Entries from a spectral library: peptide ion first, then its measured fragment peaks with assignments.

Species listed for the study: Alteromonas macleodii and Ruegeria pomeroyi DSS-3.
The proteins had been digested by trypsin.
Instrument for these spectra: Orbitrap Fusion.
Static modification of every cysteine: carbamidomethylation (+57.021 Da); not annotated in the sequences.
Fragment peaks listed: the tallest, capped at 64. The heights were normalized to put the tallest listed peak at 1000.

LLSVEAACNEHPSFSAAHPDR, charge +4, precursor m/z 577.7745
* 155.081 123
* 159.113 1000 int SV-28
* 169.133 85
* 173.092 91 int EA-28
* 175.119 321 y1
* 185.164 60
* 187.107 395 int SV
* 199.180 852 a2
* 201.087 83 int EA
* 201.123 189 int LS
* 227.175 324 b2
* 229.118 141 int VE
* 235.121 67
* 262.632 90 y4^2
* 272.171 57
* 275.081 54 int CN
* 296.196 181 b3-18
* 314.206 79 b3
* 316.150 143 int SVE
* 365.715 202
* 375.698 136
* 387.197 509 y3
* 442.752 216
* 524.257 156 y4
* 534.303 255
* 541.184 66 int CNEH
* 542.239 64 y14^3
* 542.763 140 y10^2
* 566.245 63
* 589.925 63
* 595.292 77 y5
* 602.283 57 y11-18^2
* 611.291 86 y11^2
* 612.210 53
* 626.601 82
* 626.938 123
* 633.367 72
* 665.299 112
* 666.324 84 y6
* 683.250 81
* 698.340 57
* 730.425 144
* 732.830 73 y13^2
* 733.336 73 y13^2+i
* 753.363 85 y7
* 778.382 114
* 787.446 230
* 812.291 67
* 812.848 145 y14^2
* 848.366 183 y15^2
* 849.410 200
* 883.885 171 y16^2
* 884.373 118
* 884.527 232
* 885.515 111
* 900.435 70 y8
* 939.397 85 y17-18^2
* 939.905 131 y17-18^2+i
* 940.384 86
* 948.406 188 y17^2
* 948.908 241 y17^2+i
* 987.462 100 y9
* 1084.515 711 y10
* 1221.571 70 y11
Confidence: almost certain, 99%

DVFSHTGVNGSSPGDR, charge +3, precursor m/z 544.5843
* 158.092 20 y1-17
* 169.097 49
* 172.071 26 int NG
* 175.119 226 y1
* 187.107 1000 a2
* 199.180 39
* 215.102 168 b2
* 222.613 188 y4^2
* 225.098 93 int SH
* 239.114 62 int HT
* 266.129 32 y5^2
* 270.107 30 int PGD
* 287.135 22
* 326.145 28 int SHT
* 336.145 32
* 347.167 110 y3
* 354.156 58 int FSH-18
* 372.165 74 int FSH
* 384.188 23
* 427.193 94 y4-17
* 444.219 536 y4
* 473.215 42 int FSHT
* 512.225 24
* 513.240 20 y5-18
* 530.231 30
* 531.251 228 y5
* 558.267 21 a5
* 568.247 20 b5-18
* 574.760 33
* 583.269 98 y12-18^2
* 586.261 25 b5
* 592.274 66 y12^2
* 601.310 27
* 617.339 22
* 618.279 114 y6
* 626.782 25 y13-18^2
* 627.284 29 y13-17^2
* 629.304 41
* 635.795 21 y13^2
* 675.304 181 y7
* 682.800 20
* 687.306 39 b6
* 691.310 21
* 691.811 30
* 700.316 62 y14-18^2
* 709.323 64 y14^2
* 726.319 55 b7-18
* 743.343 50
* 744.331 97 b7
* 745.382 27
* 772.322 35 y8-17
* 789.346 135 y8
* 800.367 26
* 815.402 26 a8
* 825.383 23 b8-18
* 843.397 82 b8
* 860.420 55
* 888.417 28 y9
* 928.410 37 y10-17
* 945.436 120 y10
* 1014.466 21 b10
* 1028.473 24 y11-18
* 1029.459 52 y11-17
* 1046.484 136 y11
Confidence: almost certain, 99%

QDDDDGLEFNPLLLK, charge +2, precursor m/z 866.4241
* 171.112 95 int GL
* 181.061 182
* 183.149 189 int PL-28
* 198.087 155
* 199.071 114
* 211.144 287 int PL
* 216.097 109 a2
* 226.082 157 b2-18
* 227.066 345 b2-17
* 231.061 178 int DD
* 244.092 273 b2
* 260.196 595 y2
* 262.118 165 int FN
* 288.082 119 int DDG
* 324.082 93
* 324.228 370 int PLL
* 325.186 142 int NPL
* 328.077 111
* 341.108 187 b3-18
* 342.092 354 b3-17
* 346.087 98 int DDD
* 359.119 117 b3
* 373.148 93 int EFN-18
* 373.280 403 y3
* 385.097 170
* 391.160 102 int EFN
* 403.109 92 int DDDG
* 411.113 161
* 437.311 121 int PLLL
* 438.268 125 int NPLL
* 439.109 197
* 456.134 214 b4-18
* 457.119 306 b4-17
* 474.144 87 b4
* 554.136 174
* 571.161 322 b5-18
* 572.148 219 b5-17
* 583.417 1000 y5
* 593.146 126
* 611.156 339
* 628.182 151 b6-18
* 629.167 582 b6-17
* 678.233 113
* 696.246 164
* 697.459 347 y6
* 714.381 123
* 735.424 113
* 741.267 132 b7-18
* 742.257 133 b7-17
* 822.460 90
* 844.528 606 y7
* 857.417 227 precursor-18^2
* 870.308 175 b8-18
* 955.561 115 y8-18
* 973.570 794 y8
* 1086.654 204 y9
* 1131.421 268 b10-18
* 1143.674 454 y10
* 1232.669 104
* 1258.703 181 y11
* 1341.556 113 b12-18
* 1373.727 115 y12
* 1488.755 160 y13
* 1603.777 104 y14
Confidence: almost certain, 99%

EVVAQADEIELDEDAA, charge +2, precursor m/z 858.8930
* 159.076 230
* 161.092 292 y2
* 171.113 136
* 183.112 167
* 187.071 425
* 197.128 108
* 199.071 96
* 200.103 246
* 201.123 465 a2
* 211.107 114 b2-18
* 215.139 128
* 217.081 299
* 225.123 152
* 227.066 156
* 229.118 936 b2
* 243.134 250
* 245.076 1000
* 252.097 97
* 258.108 121 y3-18
* 298.103 139 int ADE-18
* 299.171 205 int VAQ
* 300.154 166
* 310.175 375 b3-18
* 315.129 112 int QAD
* 316.113 217 int ADE
* 328.186 320 b3
* 340.150 302 int DEI-18
* 342.093 230 int DED-18
* 358.160 360 int DEI
* 360.103 836 int DED
* 381.213 197 b4-18
* 386.167 162 int AQAD
* 399.222 211 b4
* 427.143 100
* 428.214 119
* 429.198 131 int ADEI
* 431.140 245 int DEDA
* 444.171 128 int QADE
* 473.187 337 int LDED
* 487.203 152 int DEIE
* 509.272 117 b5-18
* 515.209 128
* 527.284 194 b5
* 540.228 124
* 544.225 132
* 558.239 132
* 580.309 165 b6-18
* 584.217 97
* 598.321 184 b6
* 600.295 95
* 602.231 144
* 624.345 325
* 713.344 125 b7
* 715.310 97
* 757.340 114
* 824.379 120 b8-18
* 825.364 107 b8-17
* 842.388 459 b8
* 856.404 153
* 907.461 202
* 955.471 291 b9
* 978.496 172
* 1077.568 95
* 1084.511 281 b10
Confidence: almost certain, 99%